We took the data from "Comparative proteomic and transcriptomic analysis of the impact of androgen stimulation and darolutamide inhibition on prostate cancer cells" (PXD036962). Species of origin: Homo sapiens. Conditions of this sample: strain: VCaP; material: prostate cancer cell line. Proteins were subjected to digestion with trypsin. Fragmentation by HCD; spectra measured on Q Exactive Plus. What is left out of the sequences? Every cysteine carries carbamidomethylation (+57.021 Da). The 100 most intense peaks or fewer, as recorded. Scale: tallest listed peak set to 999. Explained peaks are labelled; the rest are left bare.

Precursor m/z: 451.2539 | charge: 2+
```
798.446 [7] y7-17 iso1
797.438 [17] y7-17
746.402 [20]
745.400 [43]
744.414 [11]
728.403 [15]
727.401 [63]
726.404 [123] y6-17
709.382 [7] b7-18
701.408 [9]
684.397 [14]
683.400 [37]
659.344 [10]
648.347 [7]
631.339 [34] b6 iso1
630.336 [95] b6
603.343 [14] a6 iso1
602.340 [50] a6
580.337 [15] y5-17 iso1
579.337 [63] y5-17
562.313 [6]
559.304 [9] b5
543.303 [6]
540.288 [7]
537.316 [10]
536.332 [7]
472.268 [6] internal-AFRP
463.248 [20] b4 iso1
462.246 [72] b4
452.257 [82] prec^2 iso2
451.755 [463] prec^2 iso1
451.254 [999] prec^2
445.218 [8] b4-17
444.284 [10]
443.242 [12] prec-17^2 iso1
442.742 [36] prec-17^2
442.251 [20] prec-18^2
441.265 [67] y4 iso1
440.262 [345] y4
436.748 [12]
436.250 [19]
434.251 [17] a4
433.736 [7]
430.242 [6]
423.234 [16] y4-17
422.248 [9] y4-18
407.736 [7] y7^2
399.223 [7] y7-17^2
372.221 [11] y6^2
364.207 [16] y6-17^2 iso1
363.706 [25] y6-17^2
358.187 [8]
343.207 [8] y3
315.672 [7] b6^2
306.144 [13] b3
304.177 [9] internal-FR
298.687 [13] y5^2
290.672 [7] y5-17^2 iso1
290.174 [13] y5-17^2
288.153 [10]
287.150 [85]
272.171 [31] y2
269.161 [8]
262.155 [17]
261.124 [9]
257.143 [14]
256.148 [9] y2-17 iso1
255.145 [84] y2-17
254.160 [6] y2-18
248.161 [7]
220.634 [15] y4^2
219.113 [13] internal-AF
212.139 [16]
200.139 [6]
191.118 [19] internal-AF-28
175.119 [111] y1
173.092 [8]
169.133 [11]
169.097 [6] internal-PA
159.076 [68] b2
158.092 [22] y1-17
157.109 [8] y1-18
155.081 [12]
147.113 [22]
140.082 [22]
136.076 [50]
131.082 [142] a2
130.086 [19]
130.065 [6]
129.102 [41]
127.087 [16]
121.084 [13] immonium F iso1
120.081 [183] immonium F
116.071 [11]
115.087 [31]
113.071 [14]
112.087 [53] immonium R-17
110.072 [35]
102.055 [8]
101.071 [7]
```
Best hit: SAFRPAPR, probability 0.99
Modified residues: none
Calculated monoisotopic mass: 900.4930 Da